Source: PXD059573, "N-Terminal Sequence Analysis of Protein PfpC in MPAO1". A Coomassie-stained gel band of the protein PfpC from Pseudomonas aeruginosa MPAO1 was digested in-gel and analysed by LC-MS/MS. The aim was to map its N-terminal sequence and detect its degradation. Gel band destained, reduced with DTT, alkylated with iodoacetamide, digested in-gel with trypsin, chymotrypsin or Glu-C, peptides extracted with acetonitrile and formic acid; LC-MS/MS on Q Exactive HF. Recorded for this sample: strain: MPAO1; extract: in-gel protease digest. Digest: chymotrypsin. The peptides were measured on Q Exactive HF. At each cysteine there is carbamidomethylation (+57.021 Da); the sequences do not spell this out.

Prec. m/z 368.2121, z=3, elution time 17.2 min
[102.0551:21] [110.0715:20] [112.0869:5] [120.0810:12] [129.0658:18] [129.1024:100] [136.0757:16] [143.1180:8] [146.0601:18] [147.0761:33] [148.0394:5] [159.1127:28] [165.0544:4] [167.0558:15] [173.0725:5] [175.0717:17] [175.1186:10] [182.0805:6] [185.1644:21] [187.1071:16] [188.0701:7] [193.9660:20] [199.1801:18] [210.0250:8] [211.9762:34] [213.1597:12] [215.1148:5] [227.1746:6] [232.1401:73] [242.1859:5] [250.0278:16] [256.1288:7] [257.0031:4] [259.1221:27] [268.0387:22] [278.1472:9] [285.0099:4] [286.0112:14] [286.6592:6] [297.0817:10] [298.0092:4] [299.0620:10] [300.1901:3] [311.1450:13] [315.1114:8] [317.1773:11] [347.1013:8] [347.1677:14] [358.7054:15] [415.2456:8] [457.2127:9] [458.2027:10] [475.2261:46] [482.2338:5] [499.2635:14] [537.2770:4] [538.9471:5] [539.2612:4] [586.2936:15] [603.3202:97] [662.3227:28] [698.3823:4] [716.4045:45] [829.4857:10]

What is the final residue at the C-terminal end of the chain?
The residue is arginine (R).

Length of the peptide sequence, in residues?
Residues: 10.

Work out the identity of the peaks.
m/z 603.3202: y5
m/z 232.1401: y2
m/z 475.2261: y4
m/z 716.4045: y6
m/z 147.0761: a2
m/z 175.0717: b2
m/z 358.7054: y6^2
m/z 586.2936: y5-NH3
m/z 347.1677: y3
m/z 175.1186: y1
m/z 458.2027: y4-NH3
m/z 829.4857: y7
m/z 457.2127: y4-H2O
m/z 415.2456: y7^2
m/z 256.1288: b3-H2O
m/z 112.0869: R-NH3 immonium
m/z 215.1148: y2-NH3
m/z 300.1901: internal SVL

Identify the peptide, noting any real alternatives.
SSVLLKQDGR
Posterior probability: 0.99

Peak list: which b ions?
b2.

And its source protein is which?
Putative 2C-like protein phosphatase (PA4673.14, C6JW52), residues 133 to 142.

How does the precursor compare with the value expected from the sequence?
The mass error is +0.2 ppm, as the calculated m/z is 368.2120.

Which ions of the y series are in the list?
y1, y2, y3, y4, y5, y6 and y7.